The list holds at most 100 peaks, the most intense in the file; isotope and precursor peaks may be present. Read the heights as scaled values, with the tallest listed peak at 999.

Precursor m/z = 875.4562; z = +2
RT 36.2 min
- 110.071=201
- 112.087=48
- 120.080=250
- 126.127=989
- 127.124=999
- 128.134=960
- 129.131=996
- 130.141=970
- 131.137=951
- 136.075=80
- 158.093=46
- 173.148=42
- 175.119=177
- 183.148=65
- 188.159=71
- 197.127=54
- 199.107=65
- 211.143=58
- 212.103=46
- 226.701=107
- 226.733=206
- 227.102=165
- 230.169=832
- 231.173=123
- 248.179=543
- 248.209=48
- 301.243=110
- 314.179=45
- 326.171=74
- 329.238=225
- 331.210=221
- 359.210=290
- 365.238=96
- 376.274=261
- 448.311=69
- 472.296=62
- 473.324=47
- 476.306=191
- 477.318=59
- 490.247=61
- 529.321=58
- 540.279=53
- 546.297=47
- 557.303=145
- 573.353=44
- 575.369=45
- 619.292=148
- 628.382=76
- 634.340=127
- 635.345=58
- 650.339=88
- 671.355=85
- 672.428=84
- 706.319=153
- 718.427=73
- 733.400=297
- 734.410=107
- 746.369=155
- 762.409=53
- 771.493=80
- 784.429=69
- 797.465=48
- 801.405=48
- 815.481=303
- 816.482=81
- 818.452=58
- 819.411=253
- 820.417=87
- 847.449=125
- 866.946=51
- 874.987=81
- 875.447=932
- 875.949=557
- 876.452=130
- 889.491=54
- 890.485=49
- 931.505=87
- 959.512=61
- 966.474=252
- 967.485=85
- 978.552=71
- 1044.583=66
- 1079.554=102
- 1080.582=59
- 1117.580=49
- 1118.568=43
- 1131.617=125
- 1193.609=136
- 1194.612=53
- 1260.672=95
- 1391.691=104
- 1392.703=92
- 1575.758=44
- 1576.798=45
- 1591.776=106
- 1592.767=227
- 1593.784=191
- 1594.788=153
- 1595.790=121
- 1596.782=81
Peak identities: 175.119 = y1, 331.210 = y3, 557.303 = y5, 671.355 = y6, 784.429 = y7, 931.505 = y8, 1044.583 = y9, 1131.617 = y10, 1260.672 = y11, 1391.691 = y12, 359.210 = b1, 490.247 = b2, 619.292 = b3, 706.319 = b4, 819.411 = b5, 966.474 = b6, 1079.554 = b7, 1193.609 = b8, 1575.758 = b12, 158.093 = y1-NH3, 314.179 = y3-NH3, 540.279 = y5-NH3, 801.405 = b5-H2O, 866.946 = p-NH3^2, 875.447 = p^2, 326.171 = int. PEV, 112.087 = imm R-NH3, 120.080 = imm F, 230.169 = tag ion, 126.127 = reporter ion, 127.124 = reporter ion, 128.134 = reporter ion, 129.131 = reporter ion, 130.141 = reporter ion, 131.137 = reporter ion, 231.173 = tag ion iso1, 820.417 = b5 iso1, 875.949 = p^2 iso1, 876.452 = p^2 iso2, 967.485 = b6 iso1, 1194.612 = b8 iso1, 1392.703 = y12 iso1
Suggested sequence: [+229.1629]-EMESLFLNPEVGR
Assignment confidence: 0.99
PTMs: a TMT 6/10/11-plex tag on the N-terminus | Elemental formula: C74[13C]4H125N18[15N]O24S | Calculated monoisotopic mass: 1748.8970 Da | Error: +0.5 ppm | Explained intensity: 66% | Backbone bonds with an ion: 10 of 12 | Measured neutral mass: 1748.898 Da | Order not fixed by the main ion series: P9-E10, V11-G12

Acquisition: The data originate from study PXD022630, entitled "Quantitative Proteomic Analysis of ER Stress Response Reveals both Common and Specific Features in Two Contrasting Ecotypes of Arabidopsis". The biological source of the sample is Arabidopsis thaliana. Sample conditions: material: whole seedlings. Digestion: trypsin. Fragmentation by HCD; spectra measured on Q Exactive.